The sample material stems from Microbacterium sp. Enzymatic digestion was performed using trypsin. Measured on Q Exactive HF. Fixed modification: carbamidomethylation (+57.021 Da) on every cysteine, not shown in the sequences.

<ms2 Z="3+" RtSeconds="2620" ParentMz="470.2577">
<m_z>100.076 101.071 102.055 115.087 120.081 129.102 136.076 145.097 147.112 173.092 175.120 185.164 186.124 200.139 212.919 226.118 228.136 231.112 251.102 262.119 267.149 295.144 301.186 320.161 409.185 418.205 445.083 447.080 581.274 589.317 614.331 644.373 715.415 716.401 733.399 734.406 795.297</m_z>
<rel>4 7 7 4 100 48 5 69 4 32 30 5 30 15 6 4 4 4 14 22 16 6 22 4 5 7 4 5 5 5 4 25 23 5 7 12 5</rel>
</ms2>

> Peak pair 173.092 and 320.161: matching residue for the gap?
The two peaks differ by 147.069; this matches phenylalanine (F), residue mass 147.068.

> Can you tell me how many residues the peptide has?
The peptide has 14 residues.

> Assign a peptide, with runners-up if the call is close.
  TAFFNIAGTGKPGK (prob. 99%)

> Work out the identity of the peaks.
immonium F: 120.08
y1-H2O: 129.10
a2: 145.10
y1: 147.11
b2: 173.09
y2-H2O: 186.12
internal NI-CO: 200.14
internal NI: 228.14
internal FN: 262.12
internal FF-CO: 267.15
internal FF: 295.14
y3: 301.19
b3: 320.16
internal FFN: 409.19
b5: 581.27
y7: 644.37
y8: 715.42

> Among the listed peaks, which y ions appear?
y1, y3, y7 and y8.

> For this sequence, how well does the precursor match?
m/z (calc) = 470.2576; error = +0.2 ppm.

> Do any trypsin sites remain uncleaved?
No missed cleavages.

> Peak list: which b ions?
b2, b3 and b5.